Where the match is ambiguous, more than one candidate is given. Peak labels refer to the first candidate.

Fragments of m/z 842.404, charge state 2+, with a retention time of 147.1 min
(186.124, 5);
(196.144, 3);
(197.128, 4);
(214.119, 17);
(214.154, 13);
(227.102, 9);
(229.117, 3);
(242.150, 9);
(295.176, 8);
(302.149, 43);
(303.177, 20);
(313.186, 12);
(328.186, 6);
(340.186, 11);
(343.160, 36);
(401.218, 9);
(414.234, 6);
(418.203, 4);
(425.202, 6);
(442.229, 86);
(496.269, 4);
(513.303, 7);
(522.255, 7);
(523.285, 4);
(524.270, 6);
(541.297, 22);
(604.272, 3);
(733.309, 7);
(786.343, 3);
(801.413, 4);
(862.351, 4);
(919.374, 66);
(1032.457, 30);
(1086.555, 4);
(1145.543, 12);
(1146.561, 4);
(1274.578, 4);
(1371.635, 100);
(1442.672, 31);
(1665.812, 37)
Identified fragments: 214.154 -> a2, 227.102 -> int(PE), 242.150 -> b2, 295.176 -> b3-H2O, 303.177 -> y2, 313.186 -> b3, 340.186 -> int(PEL), 418.203 -> y3, 522.255 -> b5-NH3, 604.272 -> y5, 733.309 -> y6, 862.351 -> y7, 919.374 -> y8, 1032.457 -> y9, 1145.543 -> y10, 1274.578 -> y11, 1371.635 -> y12, 1442.672 -> y13
Candidate: QIAPELIGEEADDQR
Certainty: 90%
Close rivals: none
Matched intensity: 52%; Cleavages seen: 11 of 14; Taxon: Schaalia odontolytica; Neutral mass: 1682.793 Da; Termini: one end was not made by the enzyme; Order not shown by the fragments: Q1-I2, A11-D12, Q14-R15

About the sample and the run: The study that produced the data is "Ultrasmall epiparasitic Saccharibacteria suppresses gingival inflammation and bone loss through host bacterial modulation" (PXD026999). Source species: Schaalia odontolytica. Sample details: material: cell wall; medium: brain heart infusion (BHI) broth; time: 24 h growth; extract: mutanolysin-released cell wall proteins. The digestion used trypsin. The data come from Orbitrap Fusion.